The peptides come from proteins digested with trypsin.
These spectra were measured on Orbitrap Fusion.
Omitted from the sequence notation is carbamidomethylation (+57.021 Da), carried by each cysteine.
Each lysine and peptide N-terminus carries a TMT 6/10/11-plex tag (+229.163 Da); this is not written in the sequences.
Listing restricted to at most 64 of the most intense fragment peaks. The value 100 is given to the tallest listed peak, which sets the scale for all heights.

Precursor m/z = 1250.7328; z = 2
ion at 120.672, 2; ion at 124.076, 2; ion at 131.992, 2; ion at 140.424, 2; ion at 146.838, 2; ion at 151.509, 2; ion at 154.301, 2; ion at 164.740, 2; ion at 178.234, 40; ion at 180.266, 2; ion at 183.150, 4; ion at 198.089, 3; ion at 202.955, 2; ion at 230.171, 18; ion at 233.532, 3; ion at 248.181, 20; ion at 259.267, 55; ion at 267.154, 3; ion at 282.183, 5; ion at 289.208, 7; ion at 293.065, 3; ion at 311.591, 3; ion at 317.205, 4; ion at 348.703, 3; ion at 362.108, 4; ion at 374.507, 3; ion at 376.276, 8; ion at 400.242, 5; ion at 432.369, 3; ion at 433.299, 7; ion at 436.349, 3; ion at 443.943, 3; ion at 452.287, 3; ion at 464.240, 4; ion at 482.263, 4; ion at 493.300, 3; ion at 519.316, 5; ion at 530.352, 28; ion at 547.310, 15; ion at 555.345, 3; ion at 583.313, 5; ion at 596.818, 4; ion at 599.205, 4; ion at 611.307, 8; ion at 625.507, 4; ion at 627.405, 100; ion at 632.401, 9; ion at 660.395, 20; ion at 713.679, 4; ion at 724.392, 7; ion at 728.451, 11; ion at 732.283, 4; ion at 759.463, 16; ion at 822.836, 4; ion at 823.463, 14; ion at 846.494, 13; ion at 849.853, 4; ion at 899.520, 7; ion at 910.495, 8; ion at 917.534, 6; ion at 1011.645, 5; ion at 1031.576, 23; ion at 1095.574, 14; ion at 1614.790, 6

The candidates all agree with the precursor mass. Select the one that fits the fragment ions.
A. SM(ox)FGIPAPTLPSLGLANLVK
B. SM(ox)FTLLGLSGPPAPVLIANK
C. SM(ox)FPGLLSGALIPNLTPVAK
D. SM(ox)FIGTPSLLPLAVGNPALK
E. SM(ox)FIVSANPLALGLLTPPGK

Selected: E, SM(ox)FIVSANPLALGLLTPPGK. Matched b and y ions stand at 4 for A, 4 for B, 4 for C, 5 for D and 13 for E.

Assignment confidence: 0.99
Ions assigned: 376.28 y1 | 433.30 y2 | 530.35 y3 | 627.41 y4 | 728.45 y5 | 1011.65 y8 | 317.21 b1 | 464.24 b2 | 611.31 b3 | 724.39 b4 | 823.46 b5 | 910.50 b6 | 1095.57 b8 | 400.24 b2-CH4SO | 547.31 b3-CH4SO | 660.40 b4-CH4SO | 759.46 b5-CH4SO | 846.49 b6-CH4SO | 917.53 b7-CH4SO | 1031.58 b8-CH4SO | 289.21 a1 | 583.31 a3 | 282.18 int. PLA | 452.29 int. PLALG | 230.17 tag ion